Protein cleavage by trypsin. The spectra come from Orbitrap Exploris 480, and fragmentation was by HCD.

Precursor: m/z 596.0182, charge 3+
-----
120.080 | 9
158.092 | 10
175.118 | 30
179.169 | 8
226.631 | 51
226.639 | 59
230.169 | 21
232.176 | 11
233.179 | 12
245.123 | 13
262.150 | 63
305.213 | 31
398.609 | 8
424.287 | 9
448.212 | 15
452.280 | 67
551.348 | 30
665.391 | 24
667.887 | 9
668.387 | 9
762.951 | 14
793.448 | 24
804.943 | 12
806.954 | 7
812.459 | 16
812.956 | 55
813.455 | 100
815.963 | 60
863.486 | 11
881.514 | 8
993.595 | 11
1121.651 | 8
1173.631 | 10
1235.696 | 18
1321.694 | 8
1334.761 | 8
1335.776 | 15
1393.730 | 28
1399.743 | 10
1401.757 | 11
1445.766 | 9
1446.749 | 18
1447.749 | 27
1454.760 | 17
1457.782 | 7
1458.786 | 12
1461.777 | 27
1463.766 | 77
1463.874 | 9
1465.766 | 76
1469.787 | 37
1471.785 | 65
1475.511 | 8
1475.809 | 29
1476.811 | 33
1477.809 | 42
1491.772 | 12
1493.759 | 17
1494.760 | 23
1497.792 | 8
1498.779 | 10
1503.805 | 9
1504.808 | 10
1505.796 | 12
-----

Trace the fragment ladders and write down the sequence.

The precursor at m/z 596.0182, charge 3+, has a neutral mass of 1785.033 Da.

The y series goes from the C-terminus, and its starting value is water plus a proton (19.018):
y1 175.118: +156.100 = R
y2 262.150: +87.032 = S
y ion 448.212: +186.062 = a gap that may be W, or A + D, or E + G (this step gives no order)
y ion 993.595: +545.383 = a gap that may be K(+304.21) + L/I (this step gives no order)
y ion 1121.651: +128.056 = Q
y ion 1235.696: +114.045 = N
y ion 1334.761: +99.065 = V
The whole peptide (MH+) lies 451.28 above the last y ion, matching F with the terminal +304.21

b series from the N-terminal end, starting value H+ (1.007):
b1 452.280: +451.273 = F with the terminal +304.21
b2 551.348: +99.068 = V
b3 665.391: +114.043 = N
b4 793.448: +128.057 = Q

What the steps support is [TMTpro]-FVNQ(545.383 Da)(186.062 Da)SR; they leave the rest open.

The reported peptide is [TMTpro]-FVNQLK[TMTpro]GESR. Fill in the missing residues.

LK[TMTpro] weighs 545.386, for the gap of 545.383.
GE weighs 186.064, for the gap of 186.062.
Whole peptide: calculated 1785.039 Da, measured 1785.033.

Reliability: very high, 99%
Marked peaks:
imm(F) 120.080
y1-NH3 158.092
y1 175.118
y2-NH3 245.123
y2 262.150
intact tag 305.213
a1 424.287
y4 448.212
b1 452.280
b2 551.348
b3 665.391
y9^2+ 667.887
y9^2+ 13C 668.387
b8^2+ 762.951
b4 793.448
y5-NH3 863.486
y6 993.595
y7 1121.651
y8 1235.696
y9 1334.761